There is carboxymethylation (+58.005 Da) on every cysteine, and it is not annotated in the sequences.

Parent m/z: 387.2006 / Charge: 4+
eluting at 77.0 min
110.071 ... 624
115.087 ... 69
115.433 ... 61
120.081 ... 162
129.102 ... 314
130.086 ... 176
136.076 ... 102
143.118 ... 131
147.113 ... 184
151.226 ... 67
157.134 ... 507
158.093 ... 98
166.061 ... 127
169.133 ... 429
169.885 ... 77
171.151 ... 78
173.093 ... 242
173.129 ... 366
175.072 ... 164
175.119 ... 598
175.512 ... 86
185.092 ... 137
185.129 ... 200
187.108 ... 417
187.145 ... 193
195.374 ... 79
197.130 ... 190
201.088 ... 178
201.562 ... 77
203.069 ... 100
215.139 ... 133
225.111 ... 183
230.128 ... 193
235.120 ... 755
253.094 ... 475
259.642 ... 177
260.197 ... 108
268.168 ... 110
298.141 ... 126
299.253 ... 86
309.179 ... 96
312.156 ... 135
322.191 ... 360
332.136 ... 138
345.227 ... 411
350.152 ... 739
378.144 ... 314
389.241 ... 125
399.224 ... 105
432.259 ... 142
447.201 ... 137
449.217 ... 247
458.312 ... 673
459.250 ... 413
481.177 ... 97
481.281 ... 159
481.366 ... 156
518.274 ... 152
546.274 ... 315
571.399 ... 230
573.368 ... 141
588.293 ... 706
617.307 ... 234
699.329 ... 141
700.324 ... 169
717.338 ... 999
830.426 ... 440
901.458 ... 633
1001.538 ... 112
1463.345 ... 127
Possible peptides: {"VPHDPVALEEHFR": "confident, 99%"}
PTMs: none
Formula: C70H104N20O20
Precursor error: -0.2 ppm
Cleavages seen: 10 of 12
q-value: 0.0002
Protein match: Switch-associated protein 70 (SWAP70, Q9UH65)
Location: 45-57
Precursor neutral mass: 1544.773 Da
Ions assigned: 110.071 (immonium H); 120.081 (immonium F); 158.093 (y1-NH3); 169.133 (a2); 175.119 (y1); 197.130 (b2); 225.111 (b4(2+)); 230.128 (y3(2+)); 268.168 (internal PVA); 312.156 (internal DPV); 322.191 (y2); 447.201 (internal PHDP); 449.217 (b4); 459.250 (y3); 518.274 (a5); 546.274 (b5); 588.293 (y4); 617.307 (internal PHDPVA); 699.329 (y5-H2O); 717.338 (y5); 830.426 (y6); 901.458 (y7)

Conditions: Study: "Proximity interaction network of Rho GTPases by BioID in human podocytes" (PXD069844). Origin (species): Homo sapiens. Conditions of this sample: material: immortalized podocytes, streptavidin pulldown; treatment: BioID bait Rac1; genotype: wild type. Proteolytic enzyme: trypsin. Instrument used: Orbitrap Fusion.